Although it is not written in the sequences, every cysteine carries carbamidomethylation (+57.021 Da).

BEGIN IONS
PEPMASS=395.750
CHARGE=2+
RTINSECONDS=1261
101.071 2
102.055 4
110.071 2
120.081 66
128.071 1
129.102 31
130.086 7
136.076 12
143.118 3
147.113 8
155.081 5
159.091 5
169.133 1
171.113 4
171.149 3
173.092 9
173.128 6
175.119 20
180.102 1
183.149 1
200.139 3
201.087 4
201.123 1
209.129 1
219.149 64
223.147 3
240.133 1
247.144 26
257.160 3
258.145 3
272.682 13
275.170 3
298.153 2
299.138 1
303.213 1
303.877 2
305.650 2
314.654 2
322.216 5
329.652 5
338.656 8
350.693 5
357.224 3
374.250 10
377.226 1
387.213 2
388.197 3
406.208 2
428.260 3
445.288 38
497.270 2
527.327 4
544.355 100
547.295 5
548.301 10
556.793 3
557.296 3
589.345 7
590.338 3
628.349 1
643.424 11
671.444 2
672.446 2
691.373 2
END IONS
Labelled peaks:
- y1, 175.119
- y2, 303.213
- y3, 374.250
- y4, 445.288
- y4(2+), 223.147
- y5, 544.355
- y5(2+), 272.682
- y6, 643.424
- y6(2+), 322.216
- b2, 247.144
- y3-NH3, 357.224
- y4-NH3, 428.260
- y5-NH3, 527.327
- a2, 219.149
- VA-CO internal, 143.118
- VA internal, 171.113
- AK internal, 200.139
- Imm-F, 120.081
Possible sequences:
1) FVVAAKR	near certain
Modified residues: none; Molecular formula: C37H63N11O8; Monoisotopic mass: 789.4861 Da; Bond coverage: 6 of 6; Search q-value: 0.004; Species: Homo sapiens; Cleavage: one end was not made by the enzyme

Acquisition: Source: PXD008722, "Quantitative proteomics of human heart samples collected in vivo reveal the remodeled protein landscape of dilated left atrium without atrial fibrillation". Source species: Homo sapiens. Recorded for this sample: material: right atrium biopsy; clinical group: mitral valve regurgitation; fraction: 4. The protease used was trypsin. Tandem mass spectra were obtained on Q Exactive by means of HCD fragmentation.